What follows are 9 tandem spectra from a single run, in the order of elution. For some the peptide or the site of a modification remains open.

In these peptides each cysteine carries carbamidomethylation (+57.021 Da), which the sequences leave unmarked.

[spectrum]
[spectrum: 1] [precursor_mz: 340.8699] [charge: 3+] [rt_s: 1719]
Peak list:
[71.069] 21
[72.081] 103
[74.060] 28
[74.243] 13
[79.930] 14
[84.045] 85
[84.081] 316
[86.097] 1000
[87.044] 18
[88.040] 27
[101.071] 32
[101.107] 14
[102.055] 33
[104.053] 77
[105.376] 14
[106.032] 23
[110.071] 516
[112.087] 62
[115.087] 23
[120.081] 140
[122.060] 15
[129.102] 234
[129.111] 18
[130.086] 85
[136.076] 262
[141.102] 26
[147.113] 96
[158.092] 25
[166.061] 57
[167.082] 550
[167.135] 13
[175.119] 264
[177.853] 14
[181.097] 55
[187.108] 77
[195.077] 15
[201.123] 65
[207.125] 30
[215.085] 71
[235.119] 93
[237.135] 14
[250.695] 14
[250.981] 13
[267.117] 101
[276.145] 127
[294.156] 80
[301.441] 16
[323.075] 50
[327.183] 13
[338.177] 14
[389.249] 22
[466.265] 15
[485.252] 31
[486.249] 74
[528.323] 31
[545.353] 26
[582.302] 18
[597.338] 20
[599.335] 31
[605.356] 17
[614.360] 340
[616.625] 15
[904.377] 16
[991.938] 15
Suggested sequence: not identified

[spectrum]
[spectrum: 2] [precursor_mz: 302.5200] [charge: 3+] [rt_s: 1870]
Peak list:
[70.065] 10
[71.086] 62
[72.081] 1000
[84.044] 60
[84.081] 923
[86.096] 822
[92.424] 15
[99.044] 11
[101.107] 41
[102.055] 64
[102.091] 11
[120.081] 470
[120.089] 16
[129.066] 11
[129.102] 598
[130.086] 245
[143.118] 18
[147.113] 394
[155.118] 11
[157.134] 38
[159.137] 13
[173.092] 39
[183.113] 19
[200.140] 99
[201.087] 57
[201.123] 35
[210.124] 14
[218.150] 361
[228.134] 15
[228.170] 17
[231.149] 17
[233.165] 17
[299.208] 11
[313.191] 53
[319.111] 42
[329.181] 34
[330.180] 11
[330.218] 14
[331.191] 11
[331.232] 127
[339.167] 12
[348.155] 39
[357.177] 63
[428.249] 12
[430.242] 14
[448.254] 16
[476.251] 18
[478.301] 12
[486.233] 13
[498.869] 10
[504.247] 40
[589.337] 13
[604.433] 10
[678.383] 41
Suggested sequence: VKAEFLAK
Conf.: 95%
Backbone bonds with an ion: 6 of 7; Protein match: Aconitate hydratase B (acnB, P56418); Organism: Helicobacter pylori
Ion assignments:
72.081 → imm V
84.044 → imm E-H2O
84.081 → imm K-NH3
86.096 → imm L/I
101.107 → imm K
102.055 → imm E
120.081 → imm F
129.102 → y1-H2O
130.086 → y1-NH3
147.113 → y1
173.092 → internal AE-CO
200.140 → y2-H2O
201.087 → internal AE
201.123 → y2-NH3
218.150 → y2
228.170 → b2
299.208 → b3
329.181 → internal KAE
331.232 → y3
348.155 → internal AEF
428.249 → b4
476.251 → internal KAEF
478.301 → y4
589.337 → y5-H2O
678.383 → y6

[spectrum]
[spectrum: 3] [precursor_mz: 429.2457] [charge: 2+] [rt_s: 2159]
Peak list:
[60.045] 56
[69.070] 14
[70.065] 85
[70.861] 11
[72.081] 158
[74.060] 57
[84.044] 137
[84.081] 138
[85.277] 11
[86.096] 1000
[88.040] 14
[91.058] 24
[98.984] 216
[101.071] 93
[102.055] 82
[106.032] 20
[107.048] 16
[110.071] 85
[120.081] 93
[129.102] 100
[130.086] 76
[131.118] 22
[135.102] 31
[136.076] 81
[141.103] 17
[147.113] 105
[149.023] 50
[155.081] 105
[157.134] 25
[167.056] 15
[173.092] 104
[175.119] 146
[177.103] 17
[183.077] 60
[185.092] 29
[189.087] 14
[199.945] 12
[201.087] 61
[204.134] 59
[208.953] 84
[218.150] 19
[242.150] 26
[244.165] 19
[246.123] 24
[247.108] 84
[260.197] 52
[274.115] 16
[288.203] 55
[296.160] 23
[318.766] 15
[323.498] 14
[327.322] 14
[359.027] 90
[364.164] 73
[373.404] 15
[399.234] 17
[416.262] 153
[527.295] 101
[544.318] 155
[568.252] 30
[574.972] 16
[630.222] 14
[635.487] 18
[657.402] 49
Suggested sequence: EALQQLR
Conf.: 85%
Competing matches: another sequence or form (15%)
Backbone bonds with an ion: 5 of 6; Protein match: Holliday junction branch migration complex subunit RuvA (ruvA, O25549); Organism: Helicobacter pylori
Ion assignments:
84.044 → imm E-H2O
86.096 → imm L/I
101.071 → imm Q
102.055 → a1
173.092 → a2
175.119 → y1
183.077 → b2-H2O
201.087 → b2
242.150 → internal LQ
288.203 → y2
296.160 → b3-H2O
399.234 → y3-NH3
416.262 → y3
527.295 → y4-NH3
544.318 → y4
657.402 → y5

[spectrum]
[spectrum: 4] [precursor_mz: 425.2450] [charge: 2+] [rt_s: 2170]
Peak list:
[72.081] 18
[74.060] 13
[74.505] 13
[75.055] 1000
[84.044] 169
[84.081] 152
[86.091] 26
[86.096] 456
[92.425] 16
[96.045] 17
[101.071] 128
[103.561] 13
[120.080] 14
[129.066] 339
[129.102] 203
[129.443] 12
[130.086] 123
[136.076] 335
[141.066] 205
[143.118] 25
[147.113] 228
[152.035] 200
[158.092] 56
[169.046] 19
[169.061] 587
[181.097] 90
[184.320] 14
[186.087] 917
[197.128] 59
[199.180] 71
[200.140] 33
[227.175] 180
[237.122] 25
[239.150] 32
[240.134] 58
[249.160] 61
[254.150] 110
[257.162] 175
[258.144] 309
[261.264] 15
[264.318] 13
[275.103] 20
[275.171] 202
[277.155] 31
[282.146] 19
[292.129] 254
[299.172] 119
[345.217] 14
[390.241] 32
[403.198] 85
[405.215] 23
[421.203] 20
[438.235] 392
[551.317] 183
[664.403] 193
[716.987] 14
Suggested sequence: GQLLYQK
Conf.: 90%
Backbone bonds with an ion: 5 of 6; Protein match: Small ribosomal subunit protein bS1 (rpsA, P56008); Organism: Helicobacter pylori
Ion assignments:
84.044 → imm Q-NH3
84.081 → imm K-NH3
86.096 → imm L/I
101.071 → imm Q
129.102 → y1-H2O
130.086 → y1-NH3
136.076 → imm Y
147.113 → y1
158.092 → a2
169.061 → b2-NH3
186.087 → b2
199.180 → internal LL-CO
227.175 → internal LL
249.160 → internal LY-CO
257.162 → y2-H2O
258.144 → y2-NH3
275.171 → y2
277.155 → internal LY
282.146 → b3-NH3
292.129 → internal YQ
299.172 → b3
390.241 → internal LLY
405.215 → internal LYQ
438.235 → y3
551.317 → y4
664.403 → y5

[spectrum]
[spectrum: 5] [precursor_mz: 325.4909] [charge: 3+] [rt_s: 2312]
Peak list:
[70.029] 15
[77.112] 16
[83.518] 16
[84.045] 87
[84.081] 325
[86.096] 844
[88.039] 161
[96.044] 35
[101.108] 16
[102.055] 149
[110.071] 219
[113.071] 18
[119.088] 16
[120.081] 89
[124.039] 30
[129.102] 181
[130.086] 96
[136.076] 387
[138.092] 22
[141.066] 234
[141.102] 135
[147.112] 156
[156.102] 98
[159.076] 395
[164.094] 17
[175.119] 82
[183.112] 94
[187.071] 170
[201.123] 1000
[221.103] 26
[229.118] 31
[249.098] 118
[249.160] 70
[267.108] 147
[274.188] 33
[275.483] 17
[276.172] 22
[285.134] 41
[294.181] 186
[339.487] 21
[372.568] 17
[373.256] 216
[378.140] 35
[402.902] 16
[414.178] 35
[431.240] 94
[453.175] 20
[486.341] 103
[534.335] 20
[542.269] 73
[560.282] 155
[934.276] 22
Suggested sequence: DLGEEHFK
Conf.: 90%
Backbone bonds with an ion: 5 of 7; Protein match: Albumin (ALB, P02769); Organism: Bos taurus
Ion assignments:
84.045 → imm E-H2O
84.081 → imm K-NH3
86.096 → imm L/I
88.039 → a1
101.108 → imm K
102.055 → imm E
110.071 → imm H
120.081 → imm F
129.102 → y1-H2O
130.086 → y1-NH3
147.112 → y1
159.076 → internal GE-CO
187.071 → internal GE
201.123 → a2
229.118 → b2
249.098 → internal EH-H2O
267.108 → internal EH
276.172 → y2-H2O
285.134 → internal HF
294.181 → y2
414.178 → internal EHF
431.240 → y3
453.175 → internal GEEH
542.269 → y4-H2O
560.282 → y4

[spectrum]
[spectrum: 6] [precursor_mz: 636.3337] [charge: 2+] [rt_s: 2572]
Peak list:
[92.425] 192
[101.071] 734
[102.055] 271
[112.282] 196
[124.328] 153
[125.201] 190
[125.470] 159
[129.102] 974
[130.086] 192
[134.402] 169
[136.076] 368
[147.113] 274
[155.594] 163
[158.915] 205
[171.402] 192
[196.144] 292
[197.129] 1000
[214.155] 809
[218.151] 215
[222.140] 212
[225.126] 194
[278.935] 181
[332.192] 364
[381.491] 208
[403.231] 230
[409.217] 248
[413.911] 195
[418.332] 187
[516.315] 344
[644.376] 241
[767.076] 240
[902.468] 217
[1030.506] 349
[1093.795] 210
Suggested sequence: QIEEQQLANAK
Conf.: 99%
Backbone bonds with an ion: 7 of 10; Protein match: Peptide chain release factor 1 (prfA, P55998); Organism: Helicobacter pylori
Ion assignments:
101.071 → a1
102.055 → imm E
129.102 → y1-H2O
130.086 → y1-NH3
147.113 → y1
214.155 → a2
218.151 → y2
225.126 → b2-NH3
332.192 → y3
403.231 → y4
516.315 → y5
644.376 → y6
1030.506 → y9

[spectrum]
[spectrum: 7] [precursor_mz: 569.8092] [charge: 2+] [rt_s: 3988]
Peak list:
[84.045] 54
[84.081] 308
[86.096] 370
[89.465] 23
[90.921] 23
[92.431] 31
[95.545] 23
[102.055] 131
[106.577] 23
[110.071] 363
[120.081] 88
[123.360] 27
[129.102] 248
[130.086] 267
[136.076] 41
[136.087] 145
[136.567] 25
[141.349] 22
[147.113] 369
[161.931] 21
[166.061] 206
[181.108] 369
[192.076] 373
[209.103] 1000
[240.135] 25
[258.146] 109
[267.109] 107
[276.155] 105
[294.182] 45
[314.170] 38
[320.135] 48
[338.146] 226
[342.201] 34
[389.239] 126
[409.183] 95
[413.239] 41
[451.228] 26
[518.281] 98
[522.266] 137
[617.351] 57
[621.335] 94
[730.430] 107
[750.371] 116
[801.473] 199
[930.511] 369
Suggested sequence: unidentified

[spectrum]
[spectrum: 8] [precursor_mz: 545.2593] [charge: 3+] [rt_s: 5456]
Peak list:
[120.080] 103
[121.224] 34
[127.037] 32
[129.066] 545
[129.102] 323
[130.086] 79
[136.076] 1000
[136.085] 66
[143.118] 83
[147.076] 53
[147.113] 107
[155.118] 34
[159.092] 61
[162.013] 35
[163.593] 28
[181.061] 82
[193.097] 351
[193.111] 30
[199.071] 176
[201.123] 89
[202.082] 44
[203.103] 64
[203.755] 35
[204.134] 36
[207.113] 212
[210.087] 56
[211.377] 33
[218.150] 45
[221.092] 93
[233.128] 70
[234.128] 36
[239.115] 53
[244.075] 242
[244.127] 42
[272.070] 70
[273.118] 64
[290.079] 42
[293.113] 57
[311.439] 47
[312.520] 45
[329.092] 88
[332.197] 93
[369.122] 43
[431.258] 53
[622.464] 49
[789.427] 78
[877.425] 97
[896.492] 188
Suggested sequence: ECGYEVNTHLVNAK
Conf.: 90%
Backbone bonds with an ion: 5 of 13
Ion assignments:
129.102 → y1-H2O
130.086 → y1-NH3
136.076 → imm Y
147.113 → y1
201.123 → y2-NH3
218.150 → y2
272.070 → b2-H2O
290.079 → b2
329.092 → b3-H2O
431.258 → y4
896.492 → y8

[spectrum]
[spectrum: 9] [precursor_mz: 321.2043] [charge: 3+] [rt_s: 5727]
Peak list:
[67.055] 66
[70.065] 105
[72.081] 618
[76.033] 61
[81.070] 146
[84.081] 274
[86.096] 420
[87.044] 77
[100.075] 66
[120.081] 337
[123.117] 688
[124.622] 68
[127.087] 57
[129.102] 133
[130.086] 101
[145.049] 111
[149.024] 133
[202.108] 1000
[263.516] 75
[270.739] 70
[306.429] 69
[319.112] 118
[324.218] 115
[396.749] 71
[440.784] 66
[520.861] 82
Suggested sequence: no reliable match

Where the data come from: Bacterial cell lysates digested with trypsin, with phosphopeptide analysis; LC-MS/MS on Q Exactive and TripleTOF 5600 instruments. Experimental condition: organism: Helicobacter pylori. Digestion protease: trypsin.